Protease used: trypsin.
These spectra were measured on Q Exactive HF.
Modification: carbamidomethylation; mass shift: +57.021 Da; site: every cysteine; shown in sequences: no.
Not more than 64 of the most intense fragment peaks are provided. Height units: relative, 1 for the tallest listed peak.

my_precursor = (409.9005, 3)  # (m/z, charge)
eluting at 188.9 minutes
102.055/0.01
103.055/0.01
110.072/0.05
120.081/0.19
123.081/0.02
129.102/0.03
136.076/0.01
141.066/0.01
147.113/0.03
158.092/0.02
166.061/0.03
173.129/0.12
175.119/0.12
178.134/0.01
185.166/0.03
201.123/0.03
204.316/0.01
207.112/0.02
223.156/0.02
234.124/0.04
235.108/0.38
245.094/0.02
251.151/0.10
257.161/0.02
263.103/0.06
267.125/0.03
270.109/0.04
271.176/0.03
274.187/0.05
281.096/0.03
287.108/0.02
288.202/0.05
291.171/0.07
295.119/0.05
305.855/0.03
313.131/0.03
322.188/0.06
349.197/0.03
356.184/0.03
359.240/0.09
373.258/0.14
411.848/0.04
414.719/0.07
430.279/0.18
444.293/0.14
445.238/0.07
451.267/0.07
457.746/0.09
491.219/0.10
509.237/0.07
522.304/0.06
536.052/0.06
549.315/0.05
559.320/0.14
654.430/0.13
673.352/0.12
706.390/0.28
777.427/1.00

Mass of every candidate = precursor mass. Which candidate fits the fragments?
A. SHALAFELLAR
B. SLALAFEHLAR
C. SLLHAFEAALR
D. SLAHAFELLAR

C
Matching the b and y ions to the spectrum gives 2 for A, 3 for B, 11 for C and 3 for D.

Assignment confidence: confident
Peak annotations:
immonium E: 102.055
immonium H: 110.072
immonium F: 120.081
y1-NH3: 158.092
a2: 173.129
y1: 175.119
b2: 201.123
int(LH-CO): 223.156
int(LH): 251.151
y2-NH3: 271.176
y2: 288.202
int(LHA): 322.188
y3: 359.240
y4: 430.279
b4: 451.267
y8^2: 457.746
b5: 522.304
y5: 559.320
y6: 706.390
y7: 777.427